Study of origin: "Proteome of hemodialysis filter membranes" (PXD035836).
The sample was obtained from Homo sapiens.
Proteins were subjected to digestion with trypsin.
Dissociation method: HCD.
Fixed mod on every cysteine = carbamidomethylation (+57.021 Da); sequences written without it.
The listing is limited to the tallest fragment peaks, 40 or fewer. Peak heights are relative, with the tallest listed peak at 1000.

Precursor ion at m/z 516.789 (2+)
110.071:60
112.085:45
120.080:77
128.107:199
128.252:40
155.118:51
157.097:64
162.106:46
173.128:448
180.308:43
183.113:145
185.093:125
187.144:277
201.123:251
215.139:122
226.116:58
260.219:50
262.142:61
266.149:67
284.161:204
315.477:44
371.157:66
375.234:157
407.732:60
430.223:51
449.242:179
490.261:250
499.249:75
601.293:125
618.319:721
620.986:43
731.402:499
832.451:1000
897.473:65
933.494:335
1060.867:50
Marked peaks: {"375.234": "y3", "490.261": "y4", "618.319": "y5", "731.402": "y6", "832.451": "y7", "933.494": "y8", "201.123": "b2", "601.293": "y5-17", "183.113": "b2-18", "284.161": "b3-18", "173.128": "a2", "187.144": "int(TL-28)", "215.139": "int(TL)", "112.085": "R-17 immonium"}
Putative IDs:
- VTTLQDSIR 99%
Molecular formula: C43H77N13O16 | Theoretical neutral mass: 1031.5611 Da | Source protein: Thrombospondin-1 (THBS1, P07996) | Protein positions: 291-299 | Precursor neutral mass: 1031.563 Da | Specificity: one end was not made by the enzyme